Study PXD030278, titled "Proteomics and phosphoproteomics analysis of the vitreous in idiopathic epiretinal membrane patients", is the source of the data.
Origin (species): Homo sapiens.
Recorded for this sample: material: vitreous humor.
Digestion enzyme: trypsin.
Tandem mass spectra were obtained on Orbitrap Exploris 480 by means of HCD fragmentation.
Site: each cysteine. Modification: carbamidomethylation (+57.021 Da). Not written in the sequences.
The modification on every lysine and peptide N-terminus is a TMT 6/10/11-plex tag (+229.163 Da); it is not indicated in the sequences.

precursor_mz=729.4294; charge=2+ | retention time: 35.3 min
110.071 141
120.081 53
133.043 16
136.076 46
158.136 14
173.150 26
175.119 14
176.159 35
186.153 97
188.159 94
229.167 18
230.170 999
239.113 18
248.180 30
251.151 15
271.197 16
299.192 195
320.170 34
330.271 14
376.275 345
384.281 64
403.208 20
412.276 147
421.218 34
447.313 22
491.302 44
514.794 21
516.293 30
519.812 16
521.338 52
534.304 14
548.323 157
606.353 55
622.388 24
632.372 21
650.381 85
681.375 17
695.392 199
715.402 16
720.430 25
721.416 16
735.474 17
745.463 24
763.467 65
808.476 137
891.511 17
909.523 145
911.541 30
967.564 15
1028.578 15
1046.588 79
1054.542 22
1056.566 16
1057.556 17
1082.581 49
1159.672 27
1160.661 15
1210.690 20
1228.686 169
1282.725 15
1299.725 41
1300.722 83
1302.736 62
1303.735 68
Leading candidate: S[Dehydrated]LHTLFGDK
Posterior probability: 90%
Elemental formula: C62[13C]8H110N14[15N]2O17; Monoisotopic mass: 1456.8444 Da; Share of listed intensity explained: 72%; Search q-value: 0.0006; Protein: Albumin (ALB, P02768); Location: 89-97; Species: Homo sapiens; Observed mass: 1456.844 Da; Residues whose order the peaks leave open: none
Ions assigned:
376.275  y1
491.302  y2
548.323  y3
695.392  y4
808.476  y5
909.523  y6
1046.588  y7
1159.672  y8
299.192  b1
412.276  b2
650.381  b4
763.467  b5
967.564  b7
1082.581  b8
891.511  y6-H2O
1028.578  y7-H2O
514.794  y7-H2O²⁺
632.372  b4-H2O
745.463  b5-H2O
271.197  a1
384.281  a2
521.338  a3
622.388  a4
735.474  a5
720.430  prec-H2O²⁺
239.113  int HT
251.151  int LH
110.071  Imm-H
120.081  Imm-F
230.170  whole tag